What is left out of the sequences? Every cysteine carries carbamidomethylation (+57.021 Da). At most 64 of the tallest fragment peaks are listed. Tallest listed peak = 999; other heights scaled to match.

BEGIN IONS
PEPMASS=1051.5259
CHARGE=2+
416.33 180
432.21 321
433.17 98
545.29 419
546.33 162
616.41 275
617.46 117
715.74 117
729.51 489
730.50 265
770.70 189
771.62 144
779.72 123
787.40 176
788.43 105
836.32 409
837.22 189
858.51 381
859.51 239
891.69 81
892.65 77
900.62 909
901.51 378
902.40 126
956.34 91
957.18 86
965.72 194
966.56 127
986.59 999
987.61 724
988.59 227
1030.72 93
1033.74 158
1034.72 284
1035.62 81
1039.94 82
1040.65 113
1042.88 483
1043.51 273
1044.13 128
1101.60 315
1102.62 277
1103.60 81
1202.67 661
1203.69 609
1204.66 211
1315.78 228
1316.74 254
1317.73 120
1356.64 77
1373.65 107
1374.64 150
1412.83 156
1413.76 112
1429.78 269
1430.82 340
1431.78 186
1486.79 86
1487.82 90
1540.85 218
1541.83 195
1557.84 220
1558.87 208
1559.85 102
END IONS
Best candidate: [Acetyl]-MEEIQNLTDKELAEQLR
Assignment confidence: firm, 99%
Competing matches: nothing close
Monoisotopic mass: 2101.0361 Da; Precursor error: +0.5 ppm; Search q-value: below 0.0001; Taxon: Magallana gigas; Measured neutral mass: 2101.037 Da; Order taken from the database: M1-E3, I4-Q5, A13-E14, Q15-R17
Ion assignments: 986.59: y8, 900.62: y15(2+) or b7, 987.61: y8 isotope, 1202.67: y10, 1203.69: y10 isotope, 729.51: y6, 1042.88: prec-18(2+), 545.29: b4 or y4, 836.32: y14(2+), 858.51: y7, 432.21: b3, 1101.60: y9, 1102.62: y9 isotope, 616.41: y5, 1429.78: y12, 730.50: y6 isotope, 859.51: y7 isotope, 1315.78: y11, 1557.84: y13 or b13, 1540.85: y13-17 or b13-17, 416.33: y3, 787.40: b6, 1412.83: y12-17, 779.72: y13(2+) or b13(2+), 617.46: y5 isotope, 1413.76: y12-17 isotope, 1373.65: b11, 788.43: b6 isotope, 433.17: b3 isotope, 1487.82: b12 isotope, 1486.79: b12, 1356.64: b11-17

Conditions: Sample species: Magallana gigas. Sample details: material: gill mitochondria; extract: phosphoprotein-enriched mitochondrial proteins. Proteins were proteolysed with trypsin. Fragments were measured at unit resolution, so match them within 0.5 m/z.